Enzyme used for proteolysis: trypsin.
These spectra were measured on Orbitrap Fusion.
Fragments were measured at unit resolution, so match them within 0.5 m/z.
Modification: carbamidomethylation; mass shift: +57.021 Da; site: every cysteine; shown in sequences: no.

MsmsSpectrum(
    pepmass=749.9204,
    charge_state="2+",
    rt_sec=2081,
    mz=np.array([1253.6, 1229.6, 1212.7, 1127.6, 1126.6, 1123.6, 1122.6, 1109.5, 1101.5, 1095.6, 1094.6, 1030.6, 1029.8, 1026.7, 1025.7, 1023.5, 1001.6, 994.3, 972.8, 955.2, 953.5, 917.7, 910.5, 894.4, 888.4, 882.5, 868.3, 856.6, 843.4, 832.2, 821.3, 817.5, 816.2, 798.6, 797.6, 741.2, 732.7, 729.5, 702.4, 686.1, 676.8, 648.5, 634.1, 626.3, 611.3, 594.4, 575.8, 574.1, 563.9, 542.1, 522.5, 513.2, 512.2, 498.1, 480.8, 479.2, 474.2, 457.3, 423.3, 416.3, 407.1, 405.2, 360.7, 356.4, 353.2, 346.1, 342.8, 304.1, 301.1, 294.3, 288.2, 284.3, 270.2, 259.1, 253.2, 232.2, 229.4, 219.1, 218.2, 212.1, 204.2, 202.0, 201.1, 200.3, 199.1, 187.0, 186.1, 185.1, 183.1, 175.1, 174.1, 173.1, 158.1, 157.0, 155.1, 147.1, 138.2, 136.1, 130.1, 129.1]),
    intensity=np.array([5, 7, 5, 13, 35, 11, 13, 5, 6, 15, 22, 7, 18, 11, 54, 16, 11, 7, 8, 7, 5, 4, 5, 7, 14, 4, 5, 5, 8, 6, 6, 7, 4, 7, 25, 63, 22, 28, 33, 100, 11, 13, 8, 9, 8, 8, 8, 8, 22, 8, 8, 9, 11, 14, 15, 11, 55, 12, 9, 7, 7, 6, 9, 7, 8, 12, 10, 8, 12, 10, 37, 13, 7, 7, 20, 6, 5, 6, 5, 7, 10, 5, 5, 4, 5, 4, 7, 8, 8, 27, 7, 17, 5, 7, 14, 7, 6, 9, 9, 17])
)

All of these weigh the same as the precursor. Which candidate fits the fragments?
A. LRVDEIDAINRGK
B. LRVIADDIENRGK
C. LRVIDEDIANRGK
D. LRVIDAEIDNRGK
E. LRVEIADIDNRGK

LRVEIADIDNRGK (E). Matched b and y ions: 10 for A, 11 for B, 10 for C, 14 for D and 18 for E.

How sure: very strong, 99%
Marked peaks:
- y1 +K, 147.1
- y2 +G, 204.2
- y4 +NR, 474.2
- y6 +ID, 702.4
- y7 +D, 817.5
- y8 +A, 888.4
- y9 +I, 1001.6
- y11 +VE, 1229.6
- b2 +LR, 270.2
- b4 +VE, 498.1
- b5 +I, 611.3
- b7 +AD, 797.6
- b8 +I, 910.5
- b9 +D, 1025.7
- b11 2+ +NR, 648.5
- y1-H2O, 129.1
- y4-NH3, 457.3
- y11-NH3, 1212.7
- b2-NH3, 253.2
- b5-NH3, 594.4
- b10-NH3, 1122.6
- prec-H2O 2+, 741.2
- b7 M+1, 798.6
- b9 M+1, 1026.7
- b10-NH3 M+1, 1123.6